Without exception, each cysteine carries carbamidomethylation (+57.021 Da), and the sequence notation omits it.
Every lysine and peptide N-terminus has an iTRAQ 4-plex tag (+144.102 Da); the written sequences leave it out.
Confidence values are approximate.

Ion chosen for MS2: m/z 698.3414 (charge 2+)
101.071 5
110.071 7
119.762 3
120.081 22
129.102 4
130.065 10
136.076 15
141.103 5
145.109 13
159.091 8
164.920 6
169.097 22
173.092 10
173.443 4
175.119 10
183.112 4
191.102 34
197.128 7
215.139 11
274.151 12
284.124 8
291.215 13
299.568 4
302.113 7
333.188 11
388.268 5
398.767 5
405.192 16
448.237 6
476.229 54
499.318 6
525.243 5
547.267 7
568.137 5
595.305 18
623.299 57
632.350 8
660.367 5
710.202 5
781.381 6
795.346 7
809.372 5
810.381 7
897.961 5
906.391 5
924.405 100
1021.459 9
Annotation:
| m/z | ion |
|---|---|
| 120.081 | F immonium |
| 141.103 | int. PA-28 |
| 145.109 | intact tag |
| 159.091 | W immonium |
| 169.097 | int. PA |
| 173.092 | y2-18 |
| 191.102 | y2 |
| 197.128 | int. IT-18 |
| 215.139 | int. IT |
| 274.151 | b1 |
| 284.124 | int. DPA |
| 302.113 | int. WD |
| 405.192 | b2 |
| 448.237 | a3 |
| 476.229 | b3 |
| 595.305 | a4 |
| 623.299 | b4 |
| 781.381 | a5 |
| 809.372 | b5 |
| 906.391 | b6-18 |
| 924.405 | b6 |
| 1021.459 | b7 |
Suggested sequence: EMAFWDPAITA, 0.99
Modifications: only the fixed ones
Chemical formula: C62[13C]3H94N13[15N]O18S
Calculated mass: 1394.6662 Da
Precursor mass error: +1.4 ppm
Matched intensity: 73%
Protein's organism: Mus musculus
Neutral mass: 1394.668 Da

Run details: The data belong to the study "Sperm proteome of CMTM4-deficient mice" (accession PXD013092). The sample was sourced from Mus musculus. Recorded for this sample: material: sperm; itraq mix: Cmtm4 knockout and wild type. Protein digestion was performed with trypsin. Mass spectrometer used: Q Exactive.